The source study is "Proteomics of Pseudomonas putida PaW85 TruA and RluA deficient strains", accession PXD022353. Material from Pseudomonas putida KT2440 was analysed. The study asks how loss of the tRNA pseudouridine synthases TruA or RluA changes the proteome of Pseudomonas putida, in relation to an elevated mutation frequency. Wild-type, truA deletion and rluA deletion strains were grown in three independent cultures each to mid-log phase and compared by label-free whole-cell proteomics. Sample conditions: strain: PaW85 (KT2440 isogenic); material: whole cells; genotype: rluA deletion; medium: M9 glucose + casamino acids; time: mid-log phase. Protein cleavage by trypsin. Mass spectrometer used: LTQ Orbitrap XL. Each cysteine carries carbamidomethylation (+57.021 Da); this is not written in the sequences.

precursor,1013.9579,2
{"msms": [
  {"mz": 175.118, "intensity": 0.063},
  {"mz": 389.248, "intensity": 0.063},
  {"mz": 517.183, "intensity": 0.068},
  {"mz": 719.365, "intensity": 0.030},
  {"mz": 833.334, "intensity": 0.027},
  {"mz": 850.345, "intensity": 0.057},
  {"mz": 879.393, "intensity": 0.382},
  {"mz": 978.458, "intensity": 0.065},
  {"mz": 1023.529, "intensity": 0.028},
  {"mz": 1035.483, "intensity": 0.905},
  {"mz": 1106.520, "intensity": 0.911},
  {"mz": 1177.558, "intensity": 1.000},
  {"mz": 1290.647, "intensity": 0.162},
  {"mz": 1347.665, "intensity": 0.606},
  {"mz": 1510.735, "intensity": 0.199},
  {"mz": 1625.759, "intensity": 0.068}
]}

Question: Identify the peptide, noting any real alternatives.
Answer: ANDTDYGLAAGVCTNDITR (0.99)

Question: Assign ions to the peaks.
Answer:
  175.12 y1
  389.25 y3
  517.18 b5
  719.37 y6
  833.33 b8-NH3
  850.35 b8
  879.39 y7
  978.46 y8
  1035.48 y9
  1106.52 y10
  1177.56 y11
  1290.65 y12
  1347.67 y13
  1510.74 y14
  1625.76 y15